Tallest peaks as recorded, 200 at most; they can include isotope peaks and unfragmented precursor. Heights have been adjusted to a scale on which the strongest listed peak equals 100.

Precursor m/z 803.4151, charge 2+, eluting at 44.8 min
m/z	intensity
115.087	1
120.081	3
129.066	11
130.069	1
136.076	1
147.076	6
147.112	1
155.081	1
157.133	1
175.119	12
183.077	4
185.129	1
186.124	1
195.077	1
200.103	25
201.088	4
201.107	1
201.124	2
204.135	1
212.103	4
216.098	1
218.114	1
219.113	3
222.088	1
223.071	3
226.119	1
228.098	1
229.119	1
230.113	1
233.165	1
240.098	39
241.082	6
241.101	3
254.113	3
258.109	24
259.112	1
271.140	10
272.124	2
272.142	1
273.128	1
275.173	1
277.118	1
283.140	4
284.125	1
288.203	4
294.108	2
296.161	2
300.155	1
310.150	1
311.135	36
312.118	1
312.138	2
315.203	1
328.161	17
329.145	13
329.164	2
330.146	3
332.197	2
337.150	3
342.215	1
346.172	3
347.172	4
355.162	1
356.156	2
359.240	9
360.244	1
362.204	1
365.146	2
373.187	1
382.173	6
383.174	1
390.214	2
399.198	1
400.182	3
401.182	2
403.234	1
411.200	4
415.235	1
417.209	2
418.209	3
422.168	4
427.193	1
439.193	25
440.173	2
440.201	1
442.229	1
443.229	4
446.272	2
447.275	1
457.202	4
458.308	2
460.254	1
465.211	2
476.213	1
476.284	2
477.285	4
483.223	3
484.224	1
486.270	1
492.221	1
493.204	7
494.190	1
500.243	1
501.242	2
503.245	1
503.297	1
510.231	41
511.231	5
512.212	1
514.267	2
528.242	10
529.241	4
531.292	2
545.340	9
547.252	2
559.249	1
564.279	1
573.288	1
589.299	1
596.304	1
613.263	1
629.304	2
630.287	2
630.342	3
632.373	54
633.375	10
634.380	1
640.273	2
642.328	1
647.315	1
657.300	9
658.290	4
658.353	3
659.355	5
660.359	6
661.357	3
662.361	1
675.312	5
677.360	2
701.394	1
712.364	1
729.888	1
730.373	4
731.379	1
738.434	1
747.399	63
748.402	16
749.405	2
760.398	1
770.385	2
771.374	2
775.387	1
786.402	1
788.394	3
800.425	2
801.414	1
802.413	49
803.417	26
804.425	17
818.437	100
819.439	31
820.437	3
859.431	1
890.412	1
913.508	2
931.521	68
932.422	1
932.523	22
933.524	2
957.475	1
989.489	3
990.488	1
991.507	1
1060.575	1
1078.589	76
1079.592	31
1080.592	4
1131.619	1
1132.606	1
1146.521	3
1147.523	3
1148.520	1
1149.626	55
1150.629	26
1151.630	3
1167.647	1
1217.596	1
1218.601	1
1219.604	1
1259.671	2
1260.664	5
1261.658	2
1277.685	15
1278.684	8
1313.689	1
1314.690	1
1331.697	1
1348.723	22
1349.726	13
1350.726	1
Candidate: EQAQAFLAN(deam)SSVALR
Est. probability: 0.99
PTMs: deamidation on N9
Molecular formula: C69H112N20O24
Precursor mass error: -0.1 ppm
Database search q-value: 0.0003
From protein: Ssl1533 protein (ssl1533, P74778)
Protein's organism: Synechocystis sp.
Neutral mass: 1604.816 Da
Order not fixed by the main ion series: E1-Q2
Peaks accounted for: 120.081 [imm F] | 157.133 [LA-28 internal] | 175.119 [y1] | 185.129 [LA internal] | 200.103 [QA internal] | 201.107 [QA internal iso1] | 219.113 [AF internal] | 230.113 [a2] | 240.098 [b2-18] | 241.082 [b2-17] | 241.101 [b2-18 iso1] | 258.109 [b2] | 259.112 [b2 iso1] | 271.140 [AQA internal] | 272.142 [AQA internal iso1] | 288.203 [y2] | 300.155 [LAN(deam) internal] | 311.135 [b3-18] | 312.118 [b3-17] | 312.138 [b3-18 iso1] | 328.161 [QAQ internal] | 329.145 [b3] | 329.164 [QAQ internal iso1] | 330.146 [b3 iso1] | 332.197 [AFL internal] | 342.215 [y3-17] | 347.172 [QAF internal] | 359.240 [y3] | 360.244 [y3 iso1] | 399.198 [QAQA internal] | 403.234 [AFLA internal] | 418.209 [AQAF internal] | 439.193 [b4-18] | 440.173 [b4-17] | 440.201 [b4-18 iso1] | 457.202 [b4] | 458.308 [y4] | 460.254 [QAFL internal] | 500.243 [a5] | 510.231 [b5-18] | 511.231 [b5-18 iso1] | 528.242 [b5] | 529.241 [b5 iso1] | 545.340 [y5] | 630.342 [y12-18^2+] | 632.373 [y6] | 633.375 [y6 iso1] | 634.380 [y6 iso2] | 647.315 [a6] | 657.300 [b6-18] | 658.290 [b6-17] | 675.312 [b6] | 729.888 [y14-18^2+] | 730.373 [y7-17] | 731.379 [y7-17 iso1] | 747.399 [y7] | 748.402 [y7 iso1] | 749.405 [y7 iso2] | 760.398 [a7] | 770.385 [b7-18] | 771.374 [b7-17] | 788.394 [b7] | 800.425 [y8-18] | 801.414 [y8-17] | 803.417 [precursor^2+] | 818.437 [y8] | 819.439 [y8 iso1] | 820.437 [y8 iso2] | 859.431 [b8] | 913.508 [y9-18] | 931.521 [y9] | 932.523 [y9 iso1] | 933.524 [y9 iso2] | 1060.575 [y10-18] | 1078.589 [y10] | 1079.592 [y10 iso1] | 1080.592 [y10 iso2] | 1131.619 [y11-18] | 1132.606 [y11-17] | 1149.626 [y11] | 1150.629 [y11 iso1] | 1151.630 [y11 iso2] | 1259.671 [y12-18] | 1260.664 [y12-17] | 1261.658 [y12-17 iso1] | 1277.685 [y12] | 1278.684 [y12 iso1] | 1331.697 [y13-17] | 1348.723 [y13] | 1349.726 [y13 iso1] | 1350.726 [y13 iso2]

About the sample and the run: This one is from Synechocystis sp. PCC 6803 substr. GT-I. The protease used was trypsin. Instrument used: Q Exactive HF. Fragmentation used: HCD.